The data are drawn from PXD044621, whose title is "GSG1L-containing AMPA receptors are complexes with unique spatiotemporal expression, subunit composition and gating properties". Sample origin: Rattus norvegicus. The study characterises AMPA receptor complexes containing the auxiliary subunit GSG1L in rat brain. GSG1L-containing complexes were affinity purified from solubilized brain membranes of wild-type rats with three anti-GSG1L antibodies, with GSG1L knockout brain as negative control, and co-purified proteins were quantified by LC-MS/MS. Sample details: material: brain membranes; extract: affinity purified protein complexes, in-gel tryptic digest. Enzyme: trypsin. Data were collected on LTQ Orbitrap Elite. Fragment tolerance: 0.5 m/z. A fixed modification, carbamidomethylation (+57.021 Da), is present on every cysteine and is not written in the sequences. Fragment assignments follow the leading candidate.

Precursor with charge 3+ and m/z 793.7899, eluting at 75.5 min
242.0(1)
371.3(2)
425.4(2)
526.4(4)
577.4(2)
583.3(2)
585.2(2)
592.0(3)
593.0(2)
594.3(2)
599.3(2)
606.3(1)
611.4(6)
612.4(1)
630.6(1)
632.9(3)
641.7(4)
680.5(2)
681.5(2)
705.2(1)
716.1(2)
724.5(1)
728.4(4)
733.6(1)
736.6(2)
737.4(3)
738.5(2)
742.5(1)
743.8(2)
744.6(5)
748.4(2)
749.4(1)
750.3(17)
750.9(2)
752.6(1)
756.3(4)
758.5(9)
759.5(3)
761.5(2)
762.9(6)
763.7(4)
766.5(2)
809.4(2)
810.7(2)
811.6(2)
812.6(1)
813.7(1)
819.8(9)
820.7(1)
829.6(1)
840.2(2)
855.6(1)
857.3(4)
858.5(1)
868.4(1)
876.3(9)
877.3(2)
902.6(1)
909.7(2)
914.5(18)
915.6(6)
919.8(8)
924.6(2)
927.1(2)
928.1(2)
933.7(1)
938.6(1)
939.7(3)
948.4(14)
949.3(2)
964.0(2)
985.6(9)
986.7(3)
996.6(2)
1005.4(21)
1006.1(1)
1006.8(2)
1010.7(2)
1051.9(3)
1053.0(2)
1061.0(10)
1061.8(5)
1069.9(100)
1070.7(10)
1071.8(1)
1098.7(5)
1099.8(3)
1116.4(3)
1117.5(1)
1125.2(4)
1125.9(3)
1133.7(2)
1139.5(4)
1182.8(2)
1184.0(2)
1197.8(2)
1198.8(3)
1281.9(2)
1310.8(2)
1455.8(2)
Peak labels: 611.4 = y4+, 758.5 = y5+ +F, 914.5 = y7+ +GV, 985.6 = y8+ +A, 1098.7 = y9+ +I, 1197.8 = y10+ +V, 1310.8 = y11+ +L, 762.9 = y13++ +TI, 819.8 = y14++ +I, 919.8 = y16++ +SL, 948.4 = y17++ +G, 1005.4 = y18++ +N, 1069.9 = y19++ +E, 1182.8 = b11+, 592.0 = b11++, 641.7 = b12++ +V, 750.3 = y20-H2O+++, 526.4 = b10-H2O++, 876.3 = y15++ or b17-H2O++, 1061.0 = y19-H2O++ or y19-NH3++, 612.4 = y4+ isotope, 759.5 = y5+ isotope, 915.6 = y7+ isotope, 986.7 = y8+ isotope, 1099.8 = y9+ isotope, 1184.0 = b11+ isotope
Ranked matches:
1. IQENGSLITILVIAGVFWIHR (0.99)
Modified residues: none; Precursor mass error: +0.2 ppm; Precursor neutral mass: 2378.348 Da; Order not fixed by the main ion series: I1-Q2, S6-L7, T9-I10, G15-V16, W18-R21